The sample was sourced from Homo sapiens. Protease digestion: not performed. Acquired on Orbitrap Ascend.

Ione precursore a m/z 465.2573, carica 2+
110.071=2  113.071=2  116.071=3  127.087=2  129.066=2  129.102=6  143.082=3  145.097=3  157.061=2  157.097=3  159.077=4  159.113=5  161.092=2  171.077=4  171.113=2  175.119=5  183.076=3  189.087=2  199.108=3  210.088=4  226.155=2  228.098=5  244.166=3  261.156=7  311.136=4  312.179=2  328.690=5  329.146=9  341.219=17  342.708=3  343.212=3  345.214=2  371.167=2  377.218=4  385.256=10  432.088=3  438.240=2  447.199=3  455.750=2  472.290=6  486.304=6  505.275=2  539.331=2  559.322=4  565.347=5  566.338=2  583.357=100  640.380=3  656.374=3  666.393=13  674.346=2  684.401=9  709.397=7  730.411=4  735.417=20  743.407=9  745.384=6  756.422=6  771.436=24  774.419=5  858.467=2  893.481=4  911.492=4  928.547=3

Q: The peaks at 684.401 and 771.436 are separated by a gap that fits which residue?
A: Spacing 87.035 -> serine (S), residue mass 87.032.

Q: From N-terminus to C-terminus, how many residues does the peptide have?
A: Its length is 9 residues.

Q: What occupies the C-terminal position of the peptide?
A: Arginine, R.

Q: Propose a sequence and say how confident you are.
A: ASSTPTPIR, 99%

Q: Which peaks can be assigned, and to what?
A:
b2 159.08
int ST-28 161.09
int ST-18 171.08
int TP-28 171.11
y1 175.12
int ST 189.09
int TP 199.11
b3-18 228.10
b4-18 329.15
y6(2+) 342.71
y7-18(2+) 377.22
y3 385.26
y4 486.30
y5-18 565.35
y5 583.36
y6-18 666.39
y6 684.40
y7 771.44
y8 858.47

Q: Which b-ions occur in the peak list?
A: b2.

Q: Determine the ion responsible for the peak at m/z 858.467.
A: m/z 858.467 is labelled y8, which refers to the last 8 residues (SSTPTPIR), charge 1+.